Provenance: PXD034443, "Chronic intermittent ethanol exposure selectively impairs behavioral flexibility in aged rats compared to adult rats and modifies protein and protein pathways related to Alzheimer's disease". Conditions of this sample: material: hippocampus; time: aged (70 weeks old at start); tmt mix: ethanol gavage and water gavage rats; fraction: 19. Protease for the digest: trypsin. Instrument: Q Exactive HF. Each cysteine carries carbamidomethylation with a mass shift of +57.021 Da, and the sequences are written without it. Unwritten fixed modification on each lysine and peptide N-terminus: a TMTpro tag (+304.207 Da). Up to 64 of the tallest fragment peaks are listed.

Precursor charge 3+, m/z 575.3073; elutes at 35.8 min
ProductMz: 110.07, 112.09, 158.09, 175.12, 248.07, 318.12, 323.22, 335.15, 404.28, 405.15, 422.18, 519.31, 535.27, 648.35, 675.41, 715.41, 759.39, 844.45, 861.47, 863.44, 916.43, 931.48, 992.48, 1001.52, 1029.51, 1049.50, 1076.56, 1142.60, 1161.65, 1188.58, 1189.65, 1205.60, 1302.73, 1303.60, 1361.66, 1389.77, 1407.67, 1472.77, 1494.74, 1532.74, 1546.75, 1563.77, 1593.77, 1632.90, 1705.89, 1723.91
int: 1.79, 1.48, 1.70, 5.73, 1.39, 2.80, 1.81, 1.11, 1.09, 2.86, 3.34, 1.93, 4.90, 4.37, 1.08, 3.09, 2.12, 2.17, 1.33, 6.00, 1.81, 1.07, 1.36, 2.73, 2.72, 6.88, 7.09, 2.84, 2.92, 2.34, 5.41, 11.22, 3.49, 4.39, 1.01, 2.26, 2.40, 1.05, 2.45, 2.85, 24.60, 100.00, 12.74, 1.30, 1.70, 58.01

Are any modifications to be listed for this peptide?
No, nothing to report.

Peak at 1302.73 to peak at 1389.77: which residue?
Subtraction gives 87.04, which matches the residue mass of serine (S) (87.03).

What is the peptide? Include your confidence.
1. VDRGESQILSCR (confidence 0.99)

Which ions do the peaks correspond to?
m/z 112.09: imm(R-NH3)
m/z 158.09: y1-NH3
m/z 175.12: y1
m/z 318.12: y2-NH3
m/z 335.15: y2
m/z 404.28: b1
m/z 405.15: y3-NH3
m/z 422.18: y3
m/z 519.31: b2
m/z 535.27: y4
m/z 648.35: y5
m/z 675.41: b3
m/z 715.41: b4-NH3
m/z 759.39: y6-NH3
m/z 844.45: b5-NH3
m/z 861.47: b5
m/z 863.44: y7
m/z 931.48: b6-NH3
m/z 992.48: y8
m/z 1049.50: y9
m/z 1076.56: b7
m/z 1161.65: a8
m/z 1188.58: y10-NH3
m/z 1189.65: b8
m/z 1205.60: y10
m/z 1302.73: b9
m/z 1303.60: y11-NH3
m/z 1389.77: b10
m/z 1723.91: precursor

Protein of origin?
Urea transporter 1 (Slc14a1, P97689), residues 10 to 21.